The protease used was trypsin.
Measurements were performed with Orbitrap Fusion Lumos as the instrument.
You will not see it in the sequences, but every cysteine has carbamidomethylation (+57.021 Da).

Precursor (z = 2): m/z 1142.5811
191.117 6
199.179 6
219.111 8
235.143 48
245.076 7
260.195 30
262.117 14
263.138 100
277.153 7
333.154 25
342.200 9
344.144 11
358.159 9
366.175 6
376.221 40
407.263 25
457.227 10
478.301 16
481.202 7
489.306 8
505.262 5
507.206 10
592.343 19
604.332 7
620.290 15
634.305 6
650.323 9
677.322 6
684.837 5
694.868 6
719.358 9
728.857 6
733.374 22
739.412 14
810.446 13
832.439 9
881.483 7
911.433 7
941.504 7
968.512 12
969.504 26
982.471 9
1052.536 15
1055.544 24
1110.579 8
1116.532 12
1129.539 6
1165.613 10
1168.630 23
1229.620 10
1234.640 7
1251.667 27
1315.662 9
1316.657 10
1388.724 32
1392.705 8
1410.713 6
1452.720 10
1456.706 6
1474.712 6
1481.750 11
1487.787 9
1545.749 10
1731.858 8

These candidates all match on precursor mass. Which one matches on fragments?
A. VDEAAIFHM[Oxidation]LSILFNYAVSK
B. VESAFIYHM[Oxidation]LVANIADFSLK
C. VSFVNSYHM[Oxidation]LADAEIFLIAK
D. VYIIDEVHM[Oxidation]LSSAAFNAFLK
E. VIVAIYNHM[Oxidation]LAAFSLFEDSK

D: VYIIDEVHM[Oxidation]LSSAAFNAFLK. Count the b and y ions that match: 2 for A, 1 for B, 1 for C, 24 for D and 1 for E.

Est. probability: 0.99
Ion assignments: 191.117 (int. AF-CO), 219.111 (int. AF), 235.143 (a2), 245.076 (int. DE), 260.195 (y2), 262.117 (int. FN), 263.138 (b2), 277.153 (int. YI), 333.154 (int. AFN), 342.200 (int. IID), 344.144 (int. DEV), 358.159 (int. IDE), 366.175 (int. EVH), 376.221 (b3), 407.263 (y3), 457.227 (int. IDEV), 478.301 (y4), 481.202 (int. DEVH), 489.306 (b4), 505.262 (int. YIID), 592.343 (y5), 604.332 (b5), 728.857 (b13-H2O++), 733.374 (b6), 739.412 (y6), 810.446 (y7), 832.439 (b7), 881.483 (y8), 941.504 (a8), 968.512 (y9), 969.504 (b8), 1052.536 (b9-CH4SO), 1055.544 (y10), 1110.579 (prec-CH4SO++), 1116.532 (b9), 1165.613 (b10-CH4SO), 1168.630 (y11), 1229.620 (b10), 1251.667 (y12-CH4SO), 1315.662 (y12), 1316.657 (b11), 1388.724 (y13-CH4SO), 1410.713 (b13-CH4SO), 1452.720 (y13), 1456.706 (b13-H2O), 1474.712 (b13), 1481.750 (b14-CH4SO), 1487.787 (y14-CH4SO), 1545.749 (b14), 1731.858 (y16-CH4SO)